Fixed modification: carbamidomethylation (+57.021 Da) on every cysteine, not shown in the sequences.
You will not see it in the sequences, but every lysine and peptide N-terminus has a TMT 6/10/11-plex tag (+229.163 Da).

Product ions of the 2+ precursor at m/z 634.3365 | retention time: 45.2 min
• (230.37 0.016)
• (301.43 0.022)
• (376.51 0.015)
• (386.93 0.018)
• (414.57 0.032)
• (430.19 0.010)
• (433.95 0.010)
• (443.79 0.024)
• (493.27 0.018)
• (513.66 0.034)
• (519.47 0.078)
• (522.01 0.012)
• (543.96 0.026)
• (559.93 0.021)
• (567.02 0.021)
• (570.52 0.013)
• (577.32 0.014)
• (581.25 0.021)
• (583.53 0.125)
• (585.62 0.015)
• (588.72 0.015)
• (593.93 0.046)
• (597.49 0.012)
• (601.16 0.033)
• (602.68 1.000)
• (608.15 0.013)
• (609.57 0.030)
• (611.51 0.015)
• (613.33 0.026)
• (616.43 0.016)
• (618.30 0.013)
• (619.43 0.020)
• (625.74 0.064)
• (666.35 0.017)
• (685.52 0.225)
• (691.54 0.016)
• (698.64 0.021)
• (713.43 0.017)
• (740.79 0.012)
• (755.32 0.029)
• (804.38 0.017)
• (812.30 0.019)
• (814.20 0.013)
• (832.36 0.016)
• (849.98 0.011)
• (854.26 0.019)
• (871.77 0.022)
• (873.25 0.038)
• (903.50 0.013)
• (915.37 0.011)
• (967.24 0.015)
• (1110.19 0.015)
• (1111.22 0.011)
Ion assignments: y_4 583.53 | y_5 698.64 | b_1 301.43 | b_2 414.57 | b_3 513.66 | b_5 685.52 | parent-H2O²⁺ 625.74
Assignment: ALVGDFM[+15.9949]NR [confident, 99%]
Formula: C52[13C]4H91N14[15N]O16S | Monoisotopic mass: 1266.6593 Da | Mass error: -0.7 ppm | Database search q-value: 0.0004 | Protein's organism: Homo sapiens | Precursor neutral mass: 1266.658 Da

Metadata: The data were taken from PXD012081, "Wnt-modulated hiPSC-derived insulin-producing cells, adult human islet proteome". The sample material stems from Homo sapiens. Sample conditions: run type: fraction series; material: hiPSC-derived pancreatic endocrine cells and adult pancreatic islets (mixed in TMT pool); extract: basic pH reversed-phase peptide fraction. The protein sample was treated with trypsin for digestion. Peptides were fragmented with CID and the spectra were recorded on Orbitrap Fusion. MS2 resolution: low (0.5 m/z tolerance).